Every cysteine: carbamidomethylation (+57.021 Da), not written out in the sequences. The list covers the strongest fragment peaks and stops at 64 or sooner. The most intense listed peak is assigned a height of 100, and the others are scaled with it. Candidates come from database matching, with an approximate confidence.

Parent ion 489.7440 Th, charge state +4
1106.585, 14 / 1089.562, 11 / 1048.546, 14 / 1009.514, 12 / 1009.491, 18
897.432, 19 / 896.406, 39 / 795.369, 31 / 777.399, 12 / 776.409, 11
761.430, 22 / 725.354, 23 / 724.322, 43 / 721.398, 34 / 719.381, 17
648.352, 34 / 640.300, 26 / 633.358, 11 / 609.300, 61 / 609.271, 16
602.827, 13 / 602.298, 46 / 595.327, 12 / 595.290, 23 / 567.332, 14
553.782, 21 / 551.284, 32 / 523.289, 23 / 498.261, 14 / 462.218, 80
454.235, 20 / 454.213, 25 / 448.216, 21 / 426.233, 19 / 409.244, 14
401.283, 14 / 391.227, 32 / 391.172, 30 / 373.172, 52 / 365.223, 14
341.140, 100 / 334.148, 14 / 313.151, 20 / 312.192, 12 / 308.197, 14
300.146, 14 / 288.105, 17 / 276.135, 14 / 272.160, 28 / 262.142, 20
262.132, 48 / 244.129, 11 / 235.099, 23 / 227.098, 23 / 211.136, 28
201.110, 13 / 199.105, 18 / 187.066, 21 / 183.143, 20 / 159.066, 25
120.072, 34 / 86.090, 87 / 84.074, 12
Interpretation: DAIPENLPPLTADFAEDK
Match confidence: very high
Precursor error: -2.8 ppm
Intensity explained: 33%
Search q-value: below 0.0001
Protein: Albumin (ALB, P02769)
Position in protein: 319-336
Measured neutral mass: 1954.947 Da
Residues the ladder does not order: D1-N6, T11-A12, A15-E16, D17-K18
Peaks accounted for:
1106.585, 14 = ? / 1089.562, 11 = ? / 1048.546, 14 = ? / 1009.514, 12 = ? / 1009.491, 18 = y9
897.432, 19 = ? / 896.406, 39 = y8 / 795.369, 31 = ? / 777.399, 12 = ? / 776.409, 11 = ?
761.430, 22 = ? / 725.354, 23 = ? / 724.322, 43 = y6 / 721.398, 34 = ? / 719.381, 17 = ?
648.352, 34 = ? / 640.300, 26 = b6 / 633.358, 11 = ? / 609.300, 61 = y5 / 609.271, 16 = ?
602.827, 13 = ? / 602.298, 46 = y11 2+ / 595.327, 12 = ? / 595.290, 23 = ? / 567.332, 14 = ?
553.782, 21 = y10 2+ / 551.284, 32 = PENLP internal / 523.289, 23 = ? / 498.261, 14 = PLTAD internal / 462.218, 80 = y4
454.235, 20 = IPEN internal / 454.213, 25 = ? / 448.216, 21 = ? / 426.233, 19 = ? / 409.244, 14 = ?
401.283, 14 = ? / 391.227, 32 = ? / 391.172, 30 = ? / 373.172, 52 = y3-H2O / 365.223, 14 = ?
341.140, 100 = ? / 334.148, 14 = ? / 313.151, 20 = ? / 312.192, 12 = PLT internal / 308.197, 14 = LPP internal
300.146, 14 = ? / 288.105, 17 = ? / 276.135, 14 = ? / 272.160, 28 = a3 / 262.142, 20 = y2
262.132, 48 = ? / 244.129, 11 = y2-H2O / 235.099, 23 = ? / 227.098, 23 = ? / 211.136, 28 = ?
201.110, 13 = ? / 199.105, 18 = ? / 187.066, 21 = ? / 183.143, 20 = ? / 159.066, 25 = ?
120.072, 34 = ? / 86.090, 87 = ? / 84.074, 12 = ?

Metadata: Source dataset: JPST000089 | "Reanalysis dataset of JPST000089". The sample was taken from Homo sapiens. Recorded for this sample: strain: TIG-120; material: dermal fibroblast cells. Proteins were digested with trypsin. The mass spectrometer was TripleTOF 5600.